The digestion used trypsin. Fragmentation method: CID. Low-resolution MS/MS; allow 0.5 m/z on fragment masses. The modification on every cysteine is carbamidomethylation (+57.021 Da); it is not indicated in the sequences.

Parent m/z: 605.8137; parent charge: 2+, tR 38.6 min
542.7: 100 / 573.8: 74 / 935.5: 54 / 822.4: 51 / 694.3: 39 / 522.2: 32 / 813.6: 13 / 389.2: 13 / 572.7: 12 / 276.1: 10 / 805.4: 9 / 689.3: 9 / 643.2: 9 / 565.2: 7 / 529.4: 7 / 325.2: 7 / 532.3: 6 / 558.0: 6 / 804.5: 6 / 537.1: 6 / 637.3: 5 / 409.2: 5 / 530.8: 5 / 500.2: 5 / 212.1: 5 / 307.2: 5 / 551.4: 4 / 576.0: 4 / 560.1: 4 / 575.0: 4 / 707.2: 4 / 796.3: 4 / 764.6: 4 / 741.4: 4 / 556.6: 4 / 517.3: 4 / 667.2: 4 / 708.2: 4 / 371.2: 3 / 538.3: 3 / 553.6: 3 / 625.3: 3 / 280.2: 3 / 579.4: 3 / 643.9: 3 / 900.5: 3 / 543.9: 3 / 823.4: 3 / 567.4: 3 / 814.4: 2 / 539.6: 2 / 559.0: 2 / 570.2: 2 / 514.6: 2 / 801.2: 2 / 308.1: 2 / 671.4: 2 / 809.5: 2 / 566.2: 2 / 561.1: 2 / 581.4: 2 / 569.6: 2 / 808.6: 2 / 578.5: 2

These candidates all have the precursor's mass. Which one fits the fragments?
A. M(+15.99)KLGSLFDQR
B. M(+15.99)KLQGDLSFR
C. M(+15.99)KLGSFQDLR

Answer: B
For the b and y ions, the match counts are 6 for A, 11 for B and 6 for C.

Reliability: 99%
Peak identities: y(3)+ +SFR at 409.2, y(4)+ +L at 522.2, y(5)+ +D at 637.3, y(6)+ +G at 694.3, y(7)+ +Q at 822.4, y(8)+ +L at 935.5, b(2)+ +M(+15.99)K at 276.1, b(3)+ +L at 389.2, b(4)+ +Q at 517.3, b(6)+ +GD at 689.3, y(7)-NH3+ at 805.4, b(3)-H2O+ at 371.2, b(4)-NH3+ at 500.2, y(7)+ M+1 at 823.4